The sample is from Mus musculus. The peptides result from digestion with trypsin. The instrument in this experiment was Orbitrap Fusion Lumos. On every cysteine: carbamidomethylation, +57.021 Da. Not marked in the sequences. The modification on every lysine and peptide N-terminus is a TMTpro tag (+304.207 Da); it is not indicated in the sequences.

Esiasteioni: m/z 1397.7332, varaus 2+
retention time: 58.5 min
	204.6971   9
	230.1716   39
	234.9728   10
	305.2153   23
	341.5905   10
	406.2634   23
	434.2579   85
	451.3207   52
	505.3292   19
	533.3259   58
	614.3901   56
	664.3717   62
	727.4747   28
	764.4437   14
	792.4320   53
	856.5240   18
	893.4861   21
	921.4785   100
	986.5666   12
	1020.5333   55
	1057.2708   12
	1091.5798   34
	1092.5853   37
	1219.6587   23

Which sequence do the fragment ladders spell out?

The precursor appears at m/z 1397.7332 with charge 2+; its neutral mass is 2793.452 Da.

The y-ion series, read from the C-terminus, with a start of 19.018 (water plus a proton):
y1 451.3207: +432.3029 = K(+304.21)
y2 614.3901: +163.0694 = Y
y3 727.4747: +113.0846 = L/I
y4 856.5240: +129.0493 = E
Taking the last y ion from MH+ leaves 1937.94 = a gap of unknown composition

With a proton (1.007) as the starting point, the b ladder from the N-terminus reads:
b1 434.2579: +433.2506 = E with the terminal +304.21
b2 533.3259: +99.0680 = V
b3 664.3717: +131.0458 = M
b4 792.4320: +128.0603 = Q
b5 921.4785: +129.0465 = E
b6 1020.5333: +99.0548 = V
b7 1091.5798: +71.0465 = A

Given the precursor mass, the b ion at 1091.5798 and the y ion at 856.5240 break bonds that are 847.36 apart: a gap of unknown composition

From these steps alone: EVMQEVA[847.36 Da]ELYK. L is written for L/I.

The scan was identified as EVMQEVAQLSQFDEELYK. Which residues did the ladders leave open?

QLSQFDE weighs 847.371, for the gap of 847.36.
The whole peptide comes to 2793.439 Da, against 2793.452 measured.

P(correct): 0.99
Peak labels:
| m/z | ion |
|---|---|
| 305.22 | tag ion |
| 406.26 | a1+ |
| 434.26 | b1+ |
| 451.32 | y1+ |
| 505.33 | a2+ |
| 533.33 | b2+ |
| 614.39 | y2+ |
| 664.37 | b3+ |
| 727.47 | y3+ |
| 792.43 | b4+ |
| 856.52 | y4+ |
| 893.49 | a5+ |
| 921.48 | b5+ |
| 1020.53 | b6+ |
| 1091.58 | b7+ |
| 1092.59 | b7+ 13C |
| 1219.66 | b8+ |